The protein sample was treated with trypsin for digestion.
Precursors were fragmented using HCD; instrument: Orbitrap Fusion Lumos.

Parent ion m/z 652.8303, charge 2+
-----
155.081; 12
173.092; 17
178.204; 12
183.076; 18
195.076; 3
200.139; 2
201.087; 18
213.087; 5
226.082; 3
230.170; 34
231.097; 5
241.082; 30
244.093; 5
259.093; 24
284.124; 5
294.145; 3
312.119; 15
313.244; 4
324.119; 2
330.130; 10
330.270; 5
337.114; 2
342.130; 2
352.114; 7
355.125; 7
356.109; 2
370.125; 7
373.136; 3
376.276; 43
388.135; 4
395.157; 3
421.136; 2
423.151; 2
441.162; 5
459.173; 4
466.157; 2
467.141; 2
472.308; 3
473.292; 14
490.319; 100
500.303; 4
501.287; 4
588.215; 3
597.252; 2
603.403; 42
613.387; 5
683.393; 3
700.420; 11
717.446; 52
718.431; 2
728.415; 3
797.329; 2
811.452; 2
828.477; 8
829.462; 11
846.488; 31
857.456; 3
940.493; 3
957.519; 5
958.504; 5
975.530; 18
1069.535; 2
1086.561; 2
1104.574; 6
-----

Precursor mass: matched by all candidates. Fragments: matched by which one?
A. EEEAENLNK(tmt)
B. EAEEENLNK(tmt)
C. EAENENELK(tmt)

B, peptide EAEEENLNK(tmt). The b and y ion matches total 9 for A, 11 for B and 5 for C.

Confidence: confident, 99%
Ions assigned: 376.276 y(1), 490.319 y(2), 603.403 y(3), 717.446 y(4), 846.488 y(5), 975.530 y(6), 1104.574 y(7), 201.087 b(2), 330.130 b(3), 459.173 b(4), 588.215 b(5), 472.308 y(2)-H2O, 473.292 y(2)-NH3, 700.420 y(4)-NH3, 828.477 y(5)-H2O, 829.462 y(5)-NH3, 957.519 y(6)-H2O, 958.504 y(6)-NH3, 1086.561 y(7)-H2O, 183.076 b(2)-H2O, 312.119 b(3)-H2O, 441.162 b(4)-H2O, 797.329 b(7)-H2O, 173.092 a(2), 226.082 int EN-H2O, 231.097 int EE-CO, 241.082 int EE-H2O, 244.093 int EN, 259.093 int EE, 355.125 int EEN-H2O, 370.125 int EEE-H2O, 373.136 int EEN, 388.135 int EEE, 230.170 whole tag